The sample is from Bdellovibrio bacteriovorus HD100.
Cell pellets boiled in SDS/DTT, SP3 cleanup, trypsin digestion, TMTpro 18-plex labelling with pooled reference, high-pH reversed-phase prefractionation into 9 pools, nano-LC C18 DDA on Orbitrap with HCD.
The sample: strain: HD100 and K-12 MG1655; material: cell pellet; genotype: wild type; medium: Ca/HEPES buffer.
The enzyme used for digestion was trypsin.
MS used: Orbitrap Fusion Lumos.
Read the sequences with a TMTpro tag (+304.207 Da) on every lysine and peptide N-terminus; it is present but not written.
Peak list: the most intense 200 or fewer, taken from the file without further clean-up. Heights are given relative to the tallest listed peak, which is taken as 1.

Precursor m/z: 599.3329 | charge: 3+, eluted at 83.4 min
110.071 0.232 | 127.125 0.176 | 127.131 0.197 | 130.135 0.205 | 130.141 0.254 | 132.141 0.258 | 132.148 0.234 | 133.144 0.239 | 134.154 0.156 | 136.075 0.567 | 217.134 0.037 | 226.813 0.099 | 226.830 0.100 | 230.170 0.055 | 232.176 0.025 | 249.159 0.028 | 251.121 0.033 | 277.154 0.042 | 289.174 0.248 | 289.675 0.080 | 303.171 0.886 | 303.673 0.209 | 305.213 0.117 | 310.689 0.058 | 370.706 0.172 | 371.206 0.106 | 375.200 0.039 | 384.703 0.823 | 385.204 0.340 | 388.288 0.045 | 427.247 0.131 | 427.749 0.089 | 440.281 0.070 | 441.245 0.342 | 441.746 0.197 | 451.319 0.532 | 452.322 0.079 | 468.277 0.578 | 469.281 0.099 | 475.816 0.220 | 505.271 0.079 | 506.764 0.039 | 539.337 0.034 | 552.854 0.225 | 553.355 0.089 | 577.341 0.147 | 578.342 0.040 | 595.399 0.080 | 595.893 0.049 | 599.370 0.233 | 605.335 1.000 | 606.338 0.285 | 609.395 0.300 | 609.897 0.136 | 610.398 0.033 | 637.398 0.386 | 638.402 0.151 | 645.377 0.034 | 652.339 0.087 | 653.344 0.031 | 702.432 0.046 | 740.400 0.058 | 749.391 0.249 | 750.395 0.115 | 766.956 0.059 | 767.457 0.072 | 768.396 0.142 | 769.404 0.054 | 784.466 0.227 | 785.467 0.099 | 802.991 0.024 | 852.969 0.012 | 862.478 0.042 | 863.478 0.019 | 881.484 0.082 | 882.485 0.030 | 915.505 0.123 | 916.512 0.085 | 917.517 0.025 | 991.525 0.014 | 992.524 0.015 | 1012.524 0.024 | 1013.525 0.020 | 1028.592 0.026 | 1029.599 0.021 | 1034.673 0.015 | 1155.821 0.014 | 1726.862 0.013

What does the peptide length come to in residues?
It contains 8 residues.

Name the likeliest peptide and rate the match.
YHYLMFWK (firm)

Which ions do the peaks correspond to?
451.319: y1; 637.398: y2; 784.466: y3; 915.505: y4; 1028.592: y5; 468.277: b1; 605.335: b2; 303.171: b2 2+; 768.396: b3; 384.703: b3 2+; 881.484: b4; 441.245: b4 2+; 1012.524: b5; 506.764: b5 2+; 310.689: y2-NH3 2+; 440.281: a1; 577.341: a2; 740.400: a3; 249.159: int. YL-CO; 277.154: int. YL; 110.071: immonium H; 136.075: immonium Y; 305.213: whole tag; 127.125: tag reporter; 127.131: tag reporter; 130.135: tag reporter; 130.141: tag reporter; 132.141: tag reporter; 132.148: tag reporter; 133.144: tag reporter; 134.154: tag reporter; 303.673: b2 2+ iso1; 385.204: b3 2+ iso1; 441.746: b4 2+ iso1; 452.322: y1 iso1; 469.281: b1 iso1; 578.342: a2 iso1; 606.338: b2 iso1; 638.402: y2 iso1; 769.404: b3 iso1; 785.467: y3 iso1; 882.485: b4 iso1; 916.512: y4 iso1; 917.517: y4 iso2; 1013.525: b5 iso1; 1029.599: y5 iso1

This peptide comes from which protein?
Uncharacterized protein (Bd2092, Q6MLC1), residues 203 to 210.

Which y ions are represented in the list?
y1, y2, y3, y4 and y5.